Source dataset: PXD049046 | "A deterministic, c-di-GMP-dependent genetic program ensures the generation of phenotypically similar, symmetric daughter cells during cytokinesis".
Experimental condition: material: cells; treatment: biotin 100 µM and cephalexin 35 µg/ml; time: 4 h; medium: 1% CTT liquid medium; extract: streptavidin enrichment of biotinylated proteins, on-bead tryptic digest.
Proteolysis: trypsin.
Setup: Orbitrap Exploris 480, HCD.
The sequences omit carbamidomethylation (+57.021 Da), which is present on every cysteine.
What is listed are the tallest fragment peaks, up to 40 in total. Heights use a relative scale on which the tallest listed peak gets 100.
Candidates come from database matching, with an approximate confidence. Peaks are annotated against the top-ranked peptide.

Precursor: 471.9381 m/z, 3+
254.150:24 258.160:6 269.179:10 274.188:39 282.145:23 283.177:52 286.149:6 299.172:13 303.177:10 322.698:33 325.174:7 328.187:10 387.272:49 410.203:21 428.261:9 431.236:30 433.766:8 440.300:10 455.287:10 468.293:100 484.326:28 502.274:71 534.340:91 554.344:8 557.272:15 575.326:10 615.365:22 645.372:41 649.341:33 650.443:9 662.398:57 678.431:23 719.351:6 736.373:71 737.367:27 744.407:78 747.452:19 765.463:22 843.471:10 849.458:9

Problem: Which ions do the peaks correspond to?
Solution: 303.177 (y2 +QR), 431.236 (y3 +Q), 502.274 (y4 +A), 649.341 (y5 +F), 325.174 (y5++), 736.373 (y6 +S), 849.458 (y7 +L), 468.293 (b4), 283.177 (b5++ +P), 678.431 (b6 +L), 765.463 (b7 +S), 286.149 (y2-NH3), 719.351 (y6-NH3), 747.452 (b7-H2O), 440.300 (a4)

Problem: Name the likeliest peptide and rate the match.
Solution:
#1 TRPLPLSFAQQR	0.99
Probably co-isolated: VVEMPLVR (2+), giving 274.188 (y2), 328.187 (b3), 387.272 (y3), 484.326 (y4), 615.365 (y5), 744.407 (y6), 843.471 (y7)